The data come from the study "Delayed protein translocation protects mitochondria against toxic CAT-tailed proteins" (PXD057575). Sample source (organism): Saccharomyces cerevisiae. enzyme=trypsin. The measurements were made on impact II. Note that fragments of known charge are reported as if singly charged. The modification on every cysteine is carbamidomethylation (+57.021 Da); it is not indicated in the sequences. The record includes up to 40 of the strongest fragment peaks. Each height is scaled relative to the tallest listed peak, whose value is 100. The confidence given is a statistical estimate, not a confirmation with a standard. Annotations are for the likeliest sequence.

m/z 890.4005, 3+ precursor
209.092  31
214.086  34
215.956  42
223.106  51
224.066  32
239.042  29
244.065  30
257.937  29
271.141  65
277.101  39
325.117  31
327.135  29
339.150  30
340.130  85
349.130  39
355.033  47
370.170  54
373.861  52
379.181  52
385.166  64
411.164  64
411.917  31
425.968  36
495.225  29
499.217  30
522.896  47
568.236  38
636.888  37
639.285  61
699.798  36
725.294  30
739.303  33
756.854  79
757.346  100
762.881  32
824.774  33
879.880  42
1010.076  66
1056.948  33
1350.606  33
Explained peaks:
| m/z | ion |
|---|---|
| 756.854 | y15++ |
| 271.141 | b3+ |
| 699.798 | y14-NH3++ |
| 1056.948 | y21-H2O++ |
Hits:
1. NGVNGPSSTTQNPPSNSGGSNNNQSPR: possible